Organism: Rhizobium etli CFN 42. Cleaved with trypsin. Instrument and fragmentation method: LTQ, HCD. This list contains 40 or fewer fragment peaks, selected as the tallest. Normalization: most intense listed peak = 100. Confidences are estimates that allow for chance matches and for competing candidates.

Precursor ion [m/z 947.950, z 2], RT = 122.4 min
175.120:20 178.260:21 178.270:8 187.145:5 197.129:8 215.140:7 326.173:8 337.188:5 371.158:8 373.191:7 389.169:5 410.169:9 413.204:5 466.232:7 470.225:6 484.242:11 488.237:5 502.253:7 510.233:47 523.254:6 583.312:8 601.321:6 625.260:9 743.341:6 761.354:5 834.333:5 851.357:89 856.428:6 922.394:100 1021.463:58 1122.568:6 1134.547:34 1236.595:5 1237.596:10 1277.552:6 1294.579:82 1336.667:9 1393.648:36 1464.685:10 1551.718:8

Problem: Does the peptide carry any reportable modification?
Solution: Yes. Mods: carbamidomethylation on C7.

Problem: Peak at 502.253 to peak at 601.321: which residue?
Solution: The residue matching the gap of 99.068 is valine (V), residue mass 99.068.

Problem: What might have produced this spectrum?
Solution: LTESAVC[Carbamidomethyl]LVAPEDGYDR
How sure: 99%

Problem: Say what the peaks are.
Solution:
| m/z | ion |
|---|---|
| 922.394 | y8 |
| 851.357 | y7 |
| 1294.579 | y11 |
| 1021.463 | y9 |
| 510.233 | y4 |
| 1393.648 | y12 |
| 1134.547 | y10 |
| 175.120 | y1 |
| 484.242 | b5-18 |
| 1464.685 | y13 |
| 625.260 | y5 |
| 583.312 | b6-18 |
| 1551.718 | y14 |
| 197.129 | b2-18 |
| 326.173 | b3-18 |
| 373.191 | int VC[Carbamidomethyl]L |
| 502.253 | b5 |
| 215.140 | b2 |
| 1277.552 | y11-17 |
| 601.321 | b6 |
| 743.341 | b7-18 |
| 856.428 | b8-18 |
| 389.169 | int TESA |
| 761.354 | b7 |
| 187.145 | a2 |
| 834.333 | y7-17 |
| 413.204 | b4-18 |